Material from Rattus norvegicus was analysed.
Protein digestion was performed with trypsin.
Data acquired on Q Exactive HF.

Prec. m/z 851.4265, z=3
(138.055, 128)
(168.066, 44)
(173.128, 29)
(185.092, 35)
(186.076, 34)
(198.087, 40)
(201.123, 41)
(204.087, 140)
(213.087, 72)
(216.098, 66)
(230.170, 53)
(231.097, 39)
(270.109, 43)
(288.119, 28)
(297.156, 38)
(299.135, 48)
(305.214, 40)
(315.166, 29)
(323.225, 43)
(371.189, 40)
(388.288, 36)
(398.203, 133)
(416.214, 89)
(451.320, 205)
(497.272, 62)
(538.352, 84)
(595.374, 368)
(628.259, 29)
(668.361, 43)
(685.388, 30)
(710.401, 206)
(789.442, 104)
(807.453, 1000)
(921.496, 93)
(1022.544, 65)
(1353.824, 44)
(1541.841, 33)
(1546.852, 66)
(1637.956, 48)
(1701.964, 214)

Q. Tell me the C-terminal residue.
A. The residue is lysine (K).

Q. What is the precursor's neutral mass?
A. Computed: 2551.258 Da. Method: (m/z − 1.00728) × 3.

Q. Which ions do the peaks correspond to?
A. 807.453: y5; 595.374: y3; 710.401: y4; 451.320: y1; 398.203: b4-H2O; 789.442: y5-H2O; 921.496: y6; 416.214: b4; 538.352: y2; 213.087: PD internal; 216.098: TN internal; 1022.544: y7; 497.272: b5-H2O; 270.109: PDG internal; 668.361: b7-NH3; 201.123: b2; 305.214: cleaved tag; 198.087: TN-H2O internal; 231.097: ET internal; 297.156: b3-H2O; 185.092: PD-CO internal; 685.388: b7; 315.166: b3; 173.128: a2; 288.119: TGE internal

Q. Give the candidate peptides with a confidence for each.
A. VTNTVGIEQTGETEATNPDGSK[TMTpro] - almost certain, 99%